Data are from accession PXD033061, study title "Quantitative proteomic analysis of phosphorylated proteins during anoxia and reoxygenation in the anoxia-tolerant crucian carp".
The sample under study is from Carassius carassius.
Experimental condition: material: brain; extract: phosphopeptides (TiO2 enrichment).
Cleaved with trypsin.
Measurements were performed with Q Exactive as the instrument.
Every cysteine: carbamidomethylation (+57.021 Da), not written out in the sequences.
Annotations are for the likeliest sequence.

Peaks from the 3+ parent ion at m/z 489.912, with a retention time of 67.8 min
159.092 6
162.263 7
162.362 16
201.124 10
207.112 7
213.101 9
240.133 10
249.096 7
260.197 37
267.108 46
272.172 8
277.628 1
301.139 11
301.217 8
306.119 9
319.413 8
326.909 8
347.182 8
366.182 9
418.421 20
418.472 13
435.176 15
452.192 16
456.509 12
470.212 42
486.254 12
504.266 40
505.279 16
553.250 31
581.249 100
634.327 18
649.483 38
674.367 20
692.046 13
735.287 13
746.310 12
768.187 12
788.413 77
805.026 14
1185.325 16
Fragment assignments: 260.197 is y2 +IK | 504.266 is y4 +ED | 674.367 is y6 +GL | 788.413 is y7 +N | 267.108 is b2 +HE | 581.249 is b4 +WQ | 486.254 is y4-H2O | 249.096 is b2-H2O | 435.176 is b3-H2O | 553.250 is a4 | 159.092 is immonium W
Candidate sequences:
- HEWQVNGLEDIK (99%)
Modifications: none
Molecular formula: C65H98N18O21
Monoisotopic mass: 1466.7154 Da
Share of listed intensity explained: 51%
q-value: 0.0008
Stretches of unproven order: H1-E2, W3-Q4, G7-L8, E9-D10, I11-K12